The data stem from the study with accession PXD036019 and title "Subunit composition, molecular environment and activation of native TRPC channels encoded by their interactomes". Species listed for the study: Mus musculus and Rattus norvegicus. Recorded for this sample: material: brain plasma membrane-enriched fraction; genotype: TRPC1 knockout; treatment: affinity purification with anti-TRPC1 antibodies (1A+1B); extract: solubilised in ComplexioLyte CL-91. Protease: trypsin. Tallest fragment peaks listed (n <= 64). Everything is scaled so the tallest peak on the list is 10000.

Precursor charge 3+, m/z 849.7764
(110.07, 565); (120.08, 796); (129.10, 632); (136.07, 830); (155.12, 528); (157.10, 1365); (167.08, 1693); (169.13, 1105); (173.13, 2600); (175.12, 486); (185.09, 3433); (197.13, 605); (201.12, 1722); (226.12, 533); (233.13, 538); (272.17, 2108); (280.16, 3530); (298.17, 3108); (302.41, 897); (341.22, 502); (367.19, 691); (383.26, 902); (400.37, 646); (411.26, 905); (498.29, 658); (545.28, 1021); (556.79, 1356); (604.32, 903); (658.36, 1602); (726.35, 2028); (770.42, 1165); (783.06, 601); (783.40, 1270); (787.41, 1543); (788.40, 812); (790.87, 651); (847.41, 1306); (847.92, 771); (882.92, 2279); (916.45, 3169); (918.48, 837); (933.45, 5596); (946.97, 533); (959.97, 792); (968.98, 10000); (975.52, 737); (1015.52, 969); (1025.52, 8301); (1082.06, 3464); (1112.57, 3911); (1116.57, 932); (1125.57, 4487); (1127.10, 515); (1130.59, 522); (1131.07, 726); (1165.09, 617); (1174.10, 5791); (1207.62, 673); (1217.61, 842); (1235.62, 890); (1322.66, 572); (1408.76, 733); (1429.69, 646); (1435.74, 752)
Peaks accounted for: y1 +R 175.12 | y2 +P 272.17 | y4 +C[+57.0215]L 545.28 | y5 +I 658.36 | y6 +E 787.41 | y7 +E 916.45 | y8 +V 1015.52 | y9 +P 1112.57 | y9²⁺ 556.79 | y12 +GPY 1429.69 | y13²⁺ +E[+21.9819] 790.87 | y14²⁺ +L 847.41 | y15²⁺ +A 882.92 | y16²⁺ +T 933.45 | y17²⁺ +A 968.98 | y18²⁺ +L 1025.52 | y19²⁺ +L 1082.06 | y20²⁺ +S 1125.57 | y21²⁺ +P 1174.10 | y21³⁺ 783.06 | y22²⁺ +S 1217.61 | b2 +LS 201.12 | b3 +P 298.17 | b5 +SL 498.29 | b14 1435.74 | y17-H2O²⁺ 959.97 | y20-H2O²⁺ 1116.57 | y21-H2O²⁺ 1165.09 | b3-H2O 280.16 | b4-H2O 367.19 | a2 173.13 | internal SP-CO 157.10 | internal SP-H2O 167.08 | internal PV-CO 169.13 | internal SP 185.09 | internal PV 197.13 | internal PSLL 411.26 | imm. Y 136.07 | y21³⁺ iso1 783.40 | y14²⁺ iso1 847.92
Assignment: LSPSLLATALEGPYPVEEIC[+57.0215]LPR with a sodium ion in place of a proton (+21.982 Da) (unlocalised)
Match confidence: 90%